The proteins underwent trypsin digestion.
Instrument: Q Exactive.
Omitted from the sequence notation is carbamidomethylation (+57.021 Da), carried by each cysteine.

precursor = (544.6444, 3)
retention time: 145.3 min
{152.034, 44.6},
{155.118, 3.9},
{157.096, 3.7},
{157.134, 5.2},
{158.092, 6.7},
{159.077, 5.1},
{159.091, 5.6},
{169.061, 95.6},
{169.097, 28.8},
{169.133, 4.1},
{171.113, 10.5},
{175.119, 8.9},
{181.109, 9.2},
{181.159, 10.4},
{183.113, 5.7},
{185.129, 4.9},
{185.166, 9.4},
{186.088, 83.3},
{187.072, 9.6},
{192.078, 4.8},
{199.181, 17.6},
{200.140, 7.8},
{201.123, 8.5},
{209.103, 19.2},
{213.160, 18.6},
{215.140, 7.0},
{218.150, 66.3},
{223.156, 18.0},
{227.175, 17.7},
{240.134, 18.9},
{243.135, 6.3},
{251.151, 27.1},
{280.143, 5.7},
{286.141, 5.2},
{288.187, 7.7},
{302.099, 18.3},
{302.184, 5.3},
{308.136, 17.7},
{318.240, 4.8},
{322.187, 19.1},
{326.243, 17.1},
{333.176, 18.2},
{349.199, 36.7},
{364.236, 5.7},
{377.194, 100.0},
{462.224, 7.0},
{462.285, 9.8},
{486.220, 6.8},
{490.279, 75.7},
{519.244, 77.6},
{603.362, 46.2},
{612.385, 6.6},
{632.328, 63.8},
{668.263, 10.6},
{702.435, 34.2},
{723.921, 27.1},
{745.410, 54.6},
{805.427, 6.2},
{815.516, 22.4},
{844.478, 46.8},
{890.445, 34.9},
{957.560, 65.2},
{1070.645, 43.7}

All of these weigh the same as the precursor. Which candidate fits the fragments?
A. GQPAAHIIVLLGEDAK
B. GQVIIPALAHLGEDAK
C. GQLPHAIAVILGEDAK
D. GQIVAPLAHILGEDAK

Answer: A
Matching b and y ions: 11 for A, 7 for B, 9 for C and 8 for D.

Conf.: 0.99
Labelled peaks: 218.150 is y2 | 333.176 is y3 | 462.224 is y4 | 519.244 is y5 | 632.328 is y6 | 745.410 is y7 | 844.478 is y8 | 957.560 is y9 | 1070.645 is y10 | 723.921 is y14²⁺ | 186.088 is b2 | 200.140 is y2-H2O | 201.123 is y2-NH3 | 169.061 is b2-NH3 | 158.092 is a2 | 159.077 is int GE-CO | 169.097 is int PA | 171.113 is int LG | 181.109 is int AH-CO | 185.166 is int IV-CO | 187.072 is int GE | 199.181 is int II-CO | 209.103 is int AH | 213.160 is int IV | 223.156 is int HI-CO | 227.175 is int II | 240.134 is int PAA | 251.151 is int HI | 280.143 is int AAH | 302.099 is int GED | 322.187 is int AHI | 326.243 is int IIV | 364.236 is int HII | 377.194 is int PAAH | 490.279 is int PAAHI | 603.362 is int PAAHII